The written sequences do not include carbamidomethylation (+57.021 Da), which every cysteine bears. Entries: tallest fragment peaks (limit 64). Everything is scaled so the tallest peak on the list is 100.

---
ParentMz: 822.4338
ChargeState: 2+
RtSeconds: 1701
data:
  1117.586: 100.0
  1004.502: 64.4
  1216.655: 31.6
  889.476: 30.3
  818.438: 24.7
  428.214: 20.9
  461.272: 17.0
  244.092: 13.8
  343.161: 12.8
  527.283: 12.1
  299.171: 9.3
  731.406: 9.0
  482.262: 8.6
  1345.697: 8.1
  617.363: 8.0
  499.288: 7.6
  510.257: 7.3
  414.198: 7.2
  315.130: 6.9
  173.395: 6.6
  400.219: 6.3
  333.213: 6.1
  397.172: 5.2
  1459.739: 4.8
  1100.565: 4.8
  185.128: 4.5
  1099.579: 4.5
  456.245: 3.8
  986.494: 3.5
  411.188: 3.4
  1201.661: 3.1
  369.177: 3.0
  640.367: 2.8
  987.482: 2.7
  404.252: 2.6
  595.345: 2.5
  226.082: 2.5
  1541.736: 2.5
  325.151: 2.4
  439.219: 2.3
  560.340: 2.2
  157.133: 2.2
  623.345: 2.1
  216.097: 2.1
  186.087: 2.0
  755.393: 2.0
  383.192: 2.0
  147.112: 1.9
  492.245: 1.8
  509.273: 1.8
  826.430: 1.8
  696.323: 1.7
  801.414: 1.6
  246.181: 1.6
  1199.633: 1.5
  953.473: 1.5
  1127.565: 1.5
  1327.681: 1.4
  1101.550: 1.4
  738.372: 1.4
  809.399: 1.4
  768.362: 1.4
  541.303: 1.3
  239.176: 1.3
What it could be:
- LANEVLDASNGVGASVK (prob. 0.99)
PTMs: none
Calculated monoisotopic mass: 1642.8526 Da
Intensity explained: 91%
Backbone bonds with an ion: 15 of 16
Neutral mass: 1642.853 Da
Annotated peaks:
m/z 147.112: y1
m/z 246.181: y2
m/z 333.213: y3
m/z 404.252: y4
m/z 461.272: y5
m/z 560.340: y6
m/z 617.363: y7
m/z 731.406: y8
m/z 818.438: y9
m/z 889.476: y10
m/z 1004.502: y11
m/z 1117.586: y12
m/z 1216.655: y13
m/z 1345.697: y14
m/z 1459.739: y15
m/z 185.128: b2
m/z 299.171: b3
m/z 428.214: b4
m/z 527.283: b5
m/z 640.367: b6
m/z 755.393: b7
m/z 826.430: b8
m/z 801.414: y9-NH3
m/z 986.494: y11-H2O
m/z 987.482: y11-NH3
m/z 1099.579: y12-H2O
m/z 1100.565: y12-NH3
m/z 1199.633: y13-NH3
m/z 1327.681: y14-H2O
m/z 411.188: b4-NH3
m/z 509.273: b5-H2O
m/z 510.257: b5-NH3
m/z 623.345: b6-NH3
m/z 738.372: b7-NH3
m/z 809.399: b8-NH3
m/z 157.133: a2
m/z 400.219: a4
m/z 499.288: a5
m/z 186.087: AN internal
m/z 216.097: GAS internal
m/z 226.082: NE-H2O internal
m/z 244.092: NE internal
m/z 315.130: ANE internal
m/z 325.151: NEV-H2O internal
m/z 343.161: NEV internal
m/z 414.198: ANEV internal
m/z 456.245: NEVL internal

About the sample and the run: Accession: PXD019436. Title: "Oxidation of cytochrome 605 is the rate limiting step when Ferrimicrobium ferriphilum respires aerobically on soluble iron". This sample is of Ferrimicrobium acidiphilum DSM 19497 origin. Sample details: run type: fraction series; strain: DSM 19497; material: cells; fraction: basic reverse phase fraction 09. enzyme=trypsin. The spectra come from Orbitrap Fusion, and fragmentation was by HCD.